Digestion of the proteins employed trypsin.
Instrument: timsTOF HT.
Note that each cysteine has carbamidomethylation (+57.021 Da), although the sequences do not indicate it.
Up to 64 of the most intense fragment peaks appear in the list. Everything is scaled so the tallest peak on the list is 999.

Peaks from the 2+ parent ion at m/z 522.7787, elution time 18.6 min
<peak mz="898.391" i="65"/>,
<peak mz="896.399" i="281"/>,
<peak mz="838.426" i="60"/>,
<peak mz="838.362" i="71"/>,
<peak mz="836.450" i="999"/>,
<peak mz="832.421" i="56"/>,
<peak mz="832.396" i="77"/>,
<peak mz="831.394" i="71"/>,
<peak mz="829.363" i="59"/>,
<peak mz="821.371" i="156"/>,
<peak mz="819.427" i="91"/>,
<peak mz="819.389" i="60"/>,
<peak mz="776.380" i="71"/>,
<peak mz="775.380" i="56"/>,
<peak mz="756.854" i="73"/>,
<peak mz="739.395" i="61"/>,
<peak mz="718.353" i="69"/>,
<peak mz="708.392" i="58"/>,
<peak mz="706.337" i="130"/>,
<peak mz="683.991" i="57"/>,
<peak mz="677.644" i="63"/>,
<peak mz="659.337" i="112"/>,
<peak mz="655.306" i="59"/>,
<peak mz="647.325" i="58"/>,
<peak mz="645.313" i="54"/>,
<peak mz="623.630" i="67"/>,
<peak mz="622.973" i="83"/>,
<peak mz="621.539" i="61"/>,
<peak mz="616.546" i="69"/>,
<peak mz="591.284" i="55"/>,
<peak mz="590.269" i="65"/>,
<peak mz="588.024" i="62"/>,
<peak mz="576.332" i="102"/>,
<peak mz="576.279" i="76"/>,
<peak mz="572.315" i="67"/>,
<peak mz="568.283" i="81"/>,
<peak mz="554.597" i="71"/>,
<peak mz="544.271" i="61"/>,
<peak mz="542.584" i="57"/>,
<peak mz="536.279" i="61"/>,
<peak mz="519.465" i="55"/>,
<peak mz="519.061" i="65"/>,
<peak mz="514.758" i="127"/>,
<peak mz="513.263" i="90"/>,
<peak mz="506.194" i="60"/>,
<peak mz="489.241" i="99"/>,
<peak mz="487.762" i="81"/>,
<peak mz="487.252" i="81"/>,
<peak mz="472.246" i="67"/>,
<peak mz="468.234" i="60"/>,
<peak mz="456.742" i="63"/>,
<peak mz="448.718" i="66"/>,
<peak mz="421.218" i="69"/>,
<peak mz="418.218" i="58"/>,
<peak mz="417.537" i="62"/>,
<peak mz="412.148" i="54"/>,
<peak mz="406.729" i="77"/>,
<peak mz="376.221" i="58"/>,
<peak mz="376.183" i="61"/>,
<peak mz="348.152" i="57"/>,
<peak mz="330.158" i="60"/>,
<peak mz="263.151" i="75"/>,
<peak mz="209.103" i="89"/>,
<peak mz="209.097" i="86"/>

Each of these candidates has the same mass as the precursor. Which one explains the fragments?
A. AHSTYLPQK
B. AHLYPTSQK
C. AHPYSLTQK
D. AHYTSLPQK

Which one? C, AHPYSLTQK.

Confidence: 98%
Ion assignments:
836.450	y7+
576.332	y5+
819.427	y7-NH3+
209.103	b2+
487.252	y8++
739.395	y6+
376.221	y3+
348.152	internal-PYS